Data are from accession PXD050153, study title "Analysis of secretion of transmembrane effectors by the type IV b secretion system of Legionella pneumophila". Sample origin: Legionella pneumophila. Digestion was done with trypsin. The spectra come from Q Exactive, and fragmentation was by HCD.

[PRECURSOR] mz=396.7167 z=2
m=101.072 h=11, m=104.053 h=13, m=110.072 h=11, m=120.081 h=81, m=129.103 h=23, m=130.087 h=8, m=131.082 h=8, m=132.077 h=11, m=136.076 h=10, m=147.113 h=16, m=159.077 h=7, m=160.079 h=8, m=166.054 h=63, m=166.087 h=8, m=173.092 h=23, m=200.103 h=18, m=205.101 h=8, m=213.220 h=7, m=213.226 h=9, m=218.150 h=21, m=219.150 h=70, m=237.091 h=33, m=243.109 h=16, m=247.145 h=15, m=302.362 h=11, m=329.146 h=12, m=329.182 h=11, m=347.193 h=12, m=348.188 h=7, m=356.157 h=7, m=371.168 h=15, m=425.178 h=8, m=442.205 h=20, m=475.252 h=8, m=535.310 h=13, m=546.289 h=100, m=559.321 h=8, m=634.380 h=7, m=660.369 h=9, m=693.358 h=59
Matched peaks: y1 +K (147.11); y2 +A (218.15); y3 +E (347.19); y4 +Q (475.25); y5 +A (546.29); y6 +F (693.36); b2 +VF (247.15); y1-H2O (129.10); y1-NH3 (130.09); y3-H2O (329.18); a2 (219.15); int(AQ) (200.10); int(AQE) (329.15); imm(Q) (101.07); imm(F) (120.08)
Candidate: VFAQEAK (99%)
Modified residues: none
Precursor error: +1.4 ppm
Explained intensity: 58%
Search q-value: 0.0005
Neutral mass: 791.419 Da
Order not shown by the fragments: none